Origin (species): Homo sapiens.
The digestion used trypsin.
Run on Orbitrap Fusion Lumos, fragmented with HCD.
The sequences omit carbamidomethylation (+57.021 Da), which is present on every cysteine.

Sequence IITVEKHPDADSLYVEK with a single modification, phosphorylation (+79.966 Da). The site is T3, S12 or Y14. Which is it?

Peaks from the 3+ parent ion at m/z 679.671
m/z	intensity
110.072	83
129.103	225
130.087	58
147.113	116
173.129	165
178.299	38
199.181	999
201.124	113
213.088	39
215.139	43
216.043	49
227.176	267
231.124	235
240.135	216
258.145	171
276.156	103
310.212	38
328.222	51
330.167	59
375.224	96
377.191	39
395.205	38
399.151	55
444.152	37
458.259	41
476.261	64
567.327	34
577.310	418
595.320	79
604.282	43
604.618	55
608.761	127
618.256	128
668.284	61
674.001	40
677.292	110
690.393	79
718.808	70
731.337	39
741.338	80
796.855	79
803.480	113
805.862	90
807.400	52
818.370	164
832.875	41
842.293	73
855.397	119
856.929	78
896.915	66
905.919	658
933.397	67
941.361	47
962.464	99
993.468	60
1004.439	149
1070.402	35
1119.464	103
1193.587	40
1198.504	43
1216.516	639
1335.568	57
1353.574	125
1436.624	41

Ion evidence (y4 at 618.256 and y5 at 731.337) fits Y14, not S12. y6 at 818.370, y8 at 1004.439 and y10 at 1216.516 will fit Y14 but will not fit T3. The position is Y14, as in IITVEKHPDADSLY[Phospho]VEK.

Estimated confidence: high, 99%
Labelled peaks: 110.072 (immonium H), 129.103 (y1-H2O), 130.087 (y1-NH3), 147.113 (y1), 173.129 (int. TV-CO), 199.181 (a2), 201.124 (int. TV), 213.088 (int. PD), 215.139 (int. IT), 216.043 (immonium Y(ph)), 227.176 (b2), 258.145 (y2-H2O), 276.156 (y2), 310.212 (b3-H2O), 328.222 (b3), 330.167 (int. TVE), 375.224 (y3), 377.191 (int. EKH-H2O), 395.205 (int. EKH), 399.151 (int. PDAD), 444.152 (int. SLY[Phospho]), 458.259 (int. TVEK), 604.282 (y15(3+)), 604.618 (y15(3+) isotope), 608.761 (y10(2+)), 618.256 (y4), 668.284 (y11-H2O(2+)), 674.001 (prec-NH3(3+)), 677.292 (y11(2+)), 731.337 (y5), 741.338 (y12(2+)), 796.855 (y13-H2O(2+)), 803.480 (b7-H2O), 805.862 (y13(2+)), 818.370 (y6), 855.397 (y14(2+)), 896.915 (y15-H2O(2+)), 905.919 (y15(2+)), 933.397 (y7), 962.464 (y16(2+)), 1004.439 (y8), 1119.464 (y9), 1198.504 (y10-H2O), 1216.516 (y10), 1335.568 (y11-H2O), 1353.574 (y11)